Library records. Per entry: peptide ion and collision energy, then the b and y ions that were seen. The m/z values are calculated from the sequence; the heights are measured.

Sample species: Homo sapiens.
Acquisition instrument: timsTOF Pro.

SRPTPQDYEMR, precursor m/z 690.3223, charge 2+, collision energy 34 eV
244.140; I=45 [b2]
306.159; I=70 [y2]
435.202; I=69 [y3]
598.265; I=42 [y4]
667.352; I=55 [b6]
713.292; I=12 [y5]
782.379; I=100 [b7]
938.404; I=45 [y7]
945.442; I=77 [b8]
1074.485; I=24 [b9]

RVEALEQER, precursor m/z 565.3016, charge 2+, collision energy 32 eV
256.177; I=43 [b2]
385.219; I=68 [b3]
432.220; I=45 [y3]
456.257; I=23 [b4]
561.263; I=23 [y4]
569.341; I=35 [b5]
674.347; I=23 [y5]
698.383; I=65 [b6]
745.384; I=28 [y6]
826.442; I=78 [b7]
874.427; I=20 [y7]
955.484; I=23 [b8]
973.495; I=100 [y8]

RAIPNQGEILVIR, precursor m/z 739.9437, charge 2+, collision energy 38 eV
288.203; I=66 [y2]
387.271; I=42 [y3]
552.325; I=81 [b5]
613.440; I=16 [y5]
680.384; I=36 [b6]
799.504; I=34 [y7]
866.448; I=100 [b8]
979.532; I=17 [b9]
1092.616; I=17 [b10]
1138.658; I=33 [y10]

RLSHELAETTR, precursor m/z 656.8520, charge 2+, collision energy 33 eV
357.224; I=100 [b3]
377.214; I=37 [y3]
494.283; I=17 [b4]
506.257; I=33 [y4]
577.294; I=35 [y5]
623.326; I=24 [b5]
690.378; I=22 [y6]
819.421; I=47 [y7]
936.490; I=23 [b8]
1156.596; I=9 [y10]

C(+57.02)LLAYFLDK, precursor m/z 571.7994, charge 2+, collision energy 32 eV
262.140; I=29 [y2]
274.122; I=24 [b2]
375.224; I=20 [y3]
387.206; I=5 [b3]
458.243; I=5 [b4]
522.292; I=28 [y4]
621.307; I=10 [b5]
685.356; I=24 [y5]
756.393; I=100 [y6]
768.375; I=16 [b6]
869.477; I=16 [y7]
982.561; I=5 [y8]

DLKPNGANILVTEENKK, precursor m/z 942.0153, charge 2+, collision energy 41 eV
275.208; I=91 [y2]
389.251; I=100 [y3]
518.293; I=44 [y4]
647.336; I=93 [y5]
748.384; I=72 [y6]
810.410; I=20 [b8]
847.452; I=41 [y7]
960.536; I=54 [y8]
1036.579; I=19 [b10]
1429.765; I=74 [y13]
1526.817; I=41 [y14]